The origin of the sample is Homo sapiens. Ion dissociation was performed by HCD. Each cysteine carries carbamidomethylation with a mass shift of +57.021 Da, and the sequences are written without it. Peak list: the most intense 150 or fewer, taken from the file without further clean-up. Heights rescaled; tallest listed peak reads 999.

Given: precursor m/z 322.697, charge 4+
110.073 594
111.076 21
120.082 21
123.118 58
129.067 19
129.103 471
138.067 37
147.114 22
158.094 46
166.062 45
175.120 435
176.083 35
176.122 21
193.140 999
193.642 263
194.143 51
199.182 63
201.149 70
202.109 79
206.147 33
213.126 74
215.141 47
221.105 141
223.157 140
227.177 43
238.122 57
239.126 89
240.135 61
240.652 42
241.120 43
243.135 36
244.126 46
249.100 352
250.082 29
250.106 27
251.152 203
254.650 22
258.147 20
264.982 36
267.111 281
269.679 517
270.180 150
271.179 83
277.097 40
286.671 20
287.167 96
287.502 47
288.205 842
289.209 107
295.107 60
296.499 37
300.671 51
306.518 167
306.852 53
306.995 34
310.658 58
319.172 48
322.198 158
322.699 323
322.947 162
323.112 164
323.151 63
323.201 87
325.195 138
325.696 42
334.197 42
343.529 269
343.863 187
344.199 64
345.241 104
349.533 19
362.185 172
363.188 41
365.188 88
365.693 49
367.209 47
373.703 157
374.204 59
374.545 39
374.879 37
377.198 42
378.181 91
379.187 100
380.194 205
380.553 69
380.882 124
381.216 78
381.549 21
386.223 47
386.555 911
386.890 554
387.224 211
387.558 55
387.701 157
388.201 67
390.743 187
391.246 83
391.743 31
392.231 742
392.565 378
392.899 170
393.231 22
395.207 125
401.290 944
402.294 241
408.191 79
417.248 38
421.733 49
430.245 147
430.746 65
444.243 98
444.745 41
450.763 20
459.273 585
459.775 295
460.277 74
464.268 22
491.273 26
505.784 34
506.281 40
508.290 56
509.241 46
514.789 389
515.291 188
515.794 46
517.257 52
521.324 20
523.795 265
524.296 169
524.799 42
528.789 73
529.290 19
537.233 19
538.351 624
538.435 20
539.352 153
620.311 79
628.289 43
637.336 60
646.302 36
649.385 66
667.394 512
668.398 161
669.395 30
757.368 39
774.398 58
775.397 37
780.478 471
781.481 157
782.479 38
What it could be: {"IKEHLEHLLR": "very high"}
Modified residues: none
Chemical formula: C58H98N18O15
Intensity explained: 62%
Precursor neutral mass: 1286.759 Da
Stretches of unproven order: none
Fragment ions:
m/z 175.120: y1 +R
m/z 288.205: y2 +L
m/z 401.290: y3 +L
m/z 201.149: y3++
m/z 538.351: y4 +H
m/z 269.679: y4++
m/z 667.394: y5 +E
m/z 334.197: y5++
m/z 780.478: y6 +L
m/z 390.743: y6++
m/z 459.273: y7++ +H
m/z 306.518: y7+++
m/z 523.795: y8++ +E
m/z 349.533: y8+++
m/z 392.231: y9+++ +K
m/z 508.290: b4
m/z 254.650: b4++
m/z 444.243: b7++ +LEH
m/z 296.499: b7+++
m/z 158.094: y1-NH3
m/z 271.179: y2-NH3
m/z 521.324: y4-NH3
m/z 649.385: y5-H2O
m/z 325.195: y5-H2O++
m/z 450.763: y7-NH3++
m/z 514.789: y8-H2O++
m/z 322.699: prec++++
m/z 199.182: internal LL-CO
m/z 215.141: internal LE-CO
m/z 223.157: internal HL-CO
m/z 227.177: internal LL
m/z 240.135: internal KE-H2O
m/z 243.135: internal LE
m/z 249.100: internal EH-H2O
m/z 251.152: internal HL
m/z 258.147: internal KE
m/z 267.111: internal EH
m/z 362.185: internal EHL-H2O
m/z 377.198: internal KEH-H2O
m/z 380.194: internal EHL
m/z 395.207: internal KEH
m/z 509.241: internal EHLE
m/z 517.257: internal HLEH
m/z 110.073: Imm-H
m/z 111.076: Imm-H isotope
m/z 176.122: y1 isotope
m/z 250.106: internal EH-H2O isotope
m/z 270.180: y4++ isotope
m/z 289.209: y2 isotope
m/z 306.852: y7+++ isotope
m/z 322.947: prec++++ isotope
m/z 323.201: prec++++ 2nd isotope
m/z 325.696: y5-H2O++ isotope
m/z 363.188: internal EHL-H2O isotope
m/z 391.246: y6++ isotope
m/z 391.743: y6++ 2nd isotope
m/z 392.565: y9+++ isotope
m/z 392.899: y9+++ 2nd isotope
m/z 393.231: y9+++ 3rd isotope
m/z 402.294: y3 isotope
m/z 444.745: b7++ isotope
m/z 459.775: y7++ isotope
m/z 460.277: y7++ 2nd isotope
m/z 515.291: y8-H2O++ isotope
m/z 515.794: y8-H2O++ 2nd isotope
m/z 524.296: y8++ isotope
m/z 524.799: y8++ 2nd isotope
m/z 539.352: y4 isotope
m/z 668.398: y5 isotope
m/z 781.481: y6 isotope
m/z 782.479: y6 2nd isotope